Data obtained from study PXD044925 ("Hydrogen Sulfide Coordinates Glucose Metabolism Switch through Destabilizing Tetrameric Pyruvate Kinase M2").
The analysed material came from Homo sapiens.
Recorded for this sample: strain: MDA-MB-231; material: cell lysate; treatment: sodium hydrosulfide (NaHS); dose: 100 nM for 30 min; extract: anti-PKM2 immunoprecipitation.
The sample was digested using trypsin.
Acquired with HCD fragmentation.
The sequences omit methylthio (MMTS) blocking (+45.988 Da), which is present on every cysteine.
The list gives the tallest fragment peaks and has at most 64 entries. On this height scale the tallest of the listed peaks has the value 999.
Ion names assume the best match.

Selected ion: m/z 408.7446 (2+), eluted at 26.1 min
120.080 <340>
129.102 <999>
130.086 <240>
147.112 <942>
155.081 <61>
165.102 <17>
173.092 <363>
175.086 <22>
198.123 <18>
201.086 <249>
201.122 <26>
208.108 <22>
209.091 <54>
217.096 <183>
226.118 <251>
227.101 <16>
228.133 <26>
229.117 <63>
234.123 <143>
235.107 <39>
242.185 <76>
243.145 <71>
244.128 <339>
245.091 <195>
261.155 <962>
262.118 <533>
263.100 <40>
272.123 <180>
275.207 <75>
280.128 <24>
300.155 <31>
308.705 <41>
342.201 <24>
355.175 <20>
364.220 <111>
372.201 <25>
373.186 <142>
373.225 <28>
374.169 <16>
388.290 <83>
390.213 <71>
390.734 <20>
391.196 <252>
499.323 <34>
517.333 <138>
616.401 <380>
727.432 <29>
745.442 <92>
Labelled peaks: y1+ = 147.112; y2+ = 275.207; y3+ = 388.290; y4+ = 517.333; y5+ = 616.401; y5++ = 308.705; y6+ = 745.442; y6++ = 373.225; b2+ = 201.086; b3+ = 300.155; y1-H2O+ = 129.102; y1-NH3+ = 130.086; y4-H2O+ = 499.323; y6-H2O+ = 727.432; y6-H2O++ = 364.220; a2+ = 173.092; int. VEL = 342.201
Best match: AEVELKK, 0.99
Molecular formula: C36H65N9O12; Precursor mass error: -0.8 ppm; Cleavages seen: 6 of 6; Peptide ends: one end was not made by the enzyme; Order taken from the database: none